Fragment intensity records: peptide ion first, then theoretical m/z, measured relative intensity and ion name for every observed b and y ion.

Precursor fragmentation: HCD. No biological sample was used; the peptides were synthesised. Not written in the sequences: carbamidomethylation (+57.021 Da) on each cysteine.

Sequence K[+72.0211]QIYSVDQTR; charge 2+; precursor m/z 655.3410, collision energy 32
175.119 188 y1
276.167 42 y2
329.182 999 b2
353.180 33 y6++
396.219 15 b6++
404.225 222 y3
434.712 12 y7++
442.266 320 b3
519.252 146 y4
555.283 13 y9++
568.285 8 b9++
605.329 21 b4
618.321 92 y5
692.361 13 b5
705.353 422 y6
791.430 236 b6
868.416 879 y7
981.500 911 y8
1109.559 184 y9

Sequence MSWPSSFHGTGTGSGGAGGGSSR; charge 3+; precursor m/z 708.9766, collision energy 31
175.119 154 y1
219.080 73 b2
260.627 4 y6++
262.151 39 y2
324.657 6 y8++
349.183 22 y3
396.683 10 y10++
405.159 89 b3
406.204 33 y4
425.194 22 y11++
463.226 84 y5
480.705 7 b8++
520.247 247 y6
583.263 18 y15++
591.284 94 y7
648.306 133 y8
651.793 116 y16++
676.276 9 b6
705.327 109 y9
725.327 57 y17++
768.843 43 y18++
803.341 47 b17++
812.359 158 y19++
849.381 133 y11
860.885 999 y20++
950.429 22 y12
953.925 46 y21++
997.441 102 y22++
1007.450 118 y13
1017.425 5 b9
1108.498 34 y14
1165.519 128 y15
1276.542 19 b12
1302.578 41 y16
1449.646 6 y17
1536.679 10 y18
1623.711 12 y19

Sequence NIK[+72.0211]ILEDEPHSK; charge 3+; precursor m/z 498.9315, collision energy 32
147.113 506 y1
214.629 19 b3++
228.134 289 b2
234.145 311 y2
234.632 162 y4++
271.171 16 b4++
299.153 30 y5++
356.667 29 y6++
371.204 250 y3
392.234 40 b6++
421.188 31 y7++
428.250 681 b3
468.257 999 y4
477.730 70 y8++
514.269 9 b8++
541.334 240 b4
597.299 227 y5
634.330 42 y10++
654.419 47 b5
712.326 398 y6
783.461 26 b6
841.369 451 y7
954.453 657 y8
1027.531 16 b8
1067.537 94 y9

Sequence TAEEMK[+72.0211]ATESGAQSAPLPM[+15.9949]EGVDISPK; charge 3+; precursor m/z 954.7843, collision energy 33
147.113 177 y1
173.092 310 b2
244.166 238 y2
302.135 141 b3
331.198 248 y3
431.177 143 b4
444.282 284 y4
544.768 978 y10++
559.309 138 y5
562.218 181 b5
649.837 129 y12++
715.398 131 y7
762.334 268 b6
833.371 118 b7
844.441 185 y8
1088.529 717 y10
1201.613 77 y11
1298.666 999 y12
1456.735 94 y14

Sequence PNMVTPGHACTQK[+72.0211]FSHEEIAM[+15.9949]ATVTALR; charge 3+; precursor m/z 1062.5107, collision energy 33
175.119 152 y1
212.103 515 b2
343.143 380 b3
359.240 44 y3
442.212 66 b4
460.288 62 y4
543.260 36 b5
559.356 44 y5
660.404 65 y6
731.441 89 y7
878.476 33 y8
949.514 35 y9
1062.598 999 y10
1273.610 28 y22++
1320.683 29 y12